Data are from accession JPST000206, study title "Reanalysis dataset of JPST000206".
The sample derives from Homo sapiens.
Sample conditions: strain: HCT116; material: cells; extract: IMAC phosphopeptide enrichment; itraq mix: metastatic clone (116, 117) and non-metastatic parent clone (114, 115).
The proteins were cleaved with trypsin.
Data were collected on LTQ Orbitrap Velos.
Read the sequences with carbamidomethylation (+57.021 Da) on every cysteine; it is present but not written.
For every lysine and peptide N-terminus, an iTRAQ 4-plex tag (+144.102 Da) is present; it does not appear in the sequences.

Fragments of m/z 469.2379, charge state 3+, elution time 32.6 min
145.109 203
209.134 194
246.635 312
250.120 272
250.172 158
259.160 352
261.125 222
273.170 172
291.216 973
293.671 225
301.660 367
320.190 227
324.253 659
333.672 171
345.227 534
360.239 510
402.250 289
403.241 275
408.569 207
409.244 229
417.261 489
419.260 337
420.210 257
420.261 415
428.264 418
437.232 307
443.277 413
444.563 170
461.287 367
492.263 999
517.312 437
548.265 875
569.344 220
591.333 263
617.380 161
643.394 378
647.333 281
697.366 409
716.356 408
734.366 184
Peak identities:
m/z 291.216: y1 +K
m/z 273.170: b1 +Q
m/z 420.210: b2 +M(+15.99)
m/z 548.265: b3 +Q
m/z 647.333: b4 +V
m/z 734.366: b5 +S
m/z 360.239: y2-H3PO4
m/z 461.287: y3-H3PO4
m/z 716.356: b5-H2O
m/z 145.109: whole tag
Sequence: QM(+15.99)QVSLTS(+79.97)K (strong)
Mods: oxidation on M2 and phosphorylation on S8
Chemical formula: C50[13C]6H101N14[15N]2O21PS
Mass error: -0.6 ppm
Bonds covered: 6 of 8
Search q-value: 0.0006
Order taken from the database: L6-S8